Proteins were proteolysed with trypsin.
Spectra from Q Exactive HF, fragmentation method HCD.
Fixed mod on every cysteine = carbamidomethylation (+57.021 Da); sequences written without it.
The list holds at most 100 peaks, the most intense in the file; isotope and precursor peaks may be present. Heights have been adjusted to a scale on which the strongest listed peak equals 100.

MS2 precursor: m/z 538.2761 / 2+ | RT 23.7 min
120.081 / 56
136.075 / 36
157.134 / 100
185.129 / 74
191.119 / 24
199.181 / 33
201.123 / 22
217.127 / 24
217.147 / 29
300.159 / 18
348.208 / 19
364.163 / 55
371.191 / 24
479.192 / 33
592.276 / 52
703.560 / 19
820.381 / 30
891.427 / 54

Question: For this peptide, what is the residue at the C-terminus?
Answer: The residue is lysine (K).

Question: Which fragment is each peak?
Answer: y3 at 364.163, y4 at 479.192, y5 at 592.276, y7 at 820.381, y8 at 891.427, b2 at 185.129, b4 at 371.191, a2 at 157.134

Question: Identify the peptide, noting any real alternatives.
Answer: {"LAADILDCGK": "very high, 99%"}

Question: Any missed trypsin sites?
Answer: No site was missed.

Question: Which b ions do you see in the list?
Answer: b2 and b4.

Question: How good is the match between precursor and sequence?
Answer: The expected m/z is 538.2762, making the error -0.3 ppm.

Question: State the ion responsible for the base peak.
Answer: m/z 157.134 corresponds to a2, i.e. the first 2 residues (LA), charge 1+, minus CO.